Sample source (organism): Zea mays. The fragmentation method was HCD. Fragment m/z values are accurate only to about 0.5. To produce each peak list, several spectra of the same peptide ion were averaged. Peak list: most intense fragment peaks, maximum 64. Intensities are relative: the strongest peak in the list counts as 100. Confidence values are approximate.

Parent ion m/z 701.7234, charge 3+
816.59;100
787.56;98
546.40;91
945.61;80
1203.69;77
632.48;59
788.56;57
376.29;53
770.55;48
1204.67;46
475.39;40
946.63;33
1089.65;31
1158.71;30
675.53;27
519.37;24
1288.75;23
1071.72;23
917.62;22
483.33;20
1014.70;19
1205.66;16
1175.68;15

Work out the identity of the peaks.
376.29 is y4, 475.39 is y5, 546.40 is y6, 787.56 is y8, 1014.70 is y10, 1071.72 is y11, 1158.71 is y12, 519.37 is b4, 632.48 is b5, 816.59 is b7, 945.61 is b8, 1089.65 is b10, 1203.69 is b11, 675.53 is a6, 917.62 is a8, 1175.68 is a11, 1288.75 is a12, 770.55 is b14-H2O++ or y8-NH3, 788.56 is y8 iso1, 946.63 is b8 iso1, 1204.67 is b11 iso1

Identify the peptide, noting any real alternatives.
1. TRFNLALESGNIQIAVASAK: high

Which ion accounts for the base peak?
The peak at m/z 816.59 is b7: the first 7 residues (TRFNLAL), charge 1+.

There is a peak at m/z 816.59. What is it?
m/z 816.59 represents b7, namely the first 7 residues (TRFNLAL), charge 1+.